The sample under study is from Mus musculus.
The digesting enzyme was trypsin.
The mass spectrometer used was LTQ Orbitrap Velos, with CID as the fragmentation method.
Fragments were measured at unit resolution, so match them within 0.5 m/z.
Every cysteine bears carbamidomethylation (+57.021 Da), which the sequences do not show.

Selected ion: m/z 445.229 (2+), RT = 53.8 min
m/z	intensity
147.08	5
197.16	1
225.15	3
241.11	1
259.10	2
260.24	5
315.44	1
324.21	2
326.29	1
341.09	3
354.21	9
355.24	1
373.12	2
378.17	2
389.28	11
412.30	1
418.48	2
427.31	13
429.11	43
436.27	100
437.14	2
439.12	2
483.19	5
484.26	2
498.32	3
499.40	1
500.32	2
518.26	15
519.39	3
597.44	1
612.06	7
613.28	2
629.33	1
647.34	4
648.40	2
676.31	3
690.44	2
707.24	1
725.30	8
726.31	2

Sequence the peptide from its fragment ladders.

Given a precursor m/z of 445.229 and a charge of 2+, the neutral mass equals 888.443 Da.

Reading the y ions from the C-terminus, with water plus a proton (19.018) as the start:
y1 147.08: +128.06 = K/Q
y2 260.24: +113.16 = L/I
y3 389.28: +129.04 = E
y4 518.26: +128.98 = E
y5 647.34: +129.08 = E
Beyond the last y ion, up to the whole peptide (MH+): 242.11 = possibly E + L/I, or K/Q + N (order not shown)

Combined: [242.11]EEEL(K/Q). These steps give only the mass of each gap. Read L as L or I.

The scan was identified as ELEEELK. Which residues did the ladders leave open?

Gap 242.11 -> EL (242.127)
Calculated mass 888.444 Da; observed 888.443 Da.

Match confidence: fairly confident
Fragment ions: y1 = 147.08, y2 = 260.24, y3 = 389.28, y4 = 518.26, y5 = 647.34, b2-H2O = 225.15, b3-H2O = 354.21, b4-H2O = 483.19, b6-H2O = 725.30, prec-H2O(2+) = 436.27, b3-H2O isotope = 355.24, b4-H2O isotope = 484.26, y4 isotope = 519.39, y5 isotope = 648.40, b6-H2O isotope = 726.31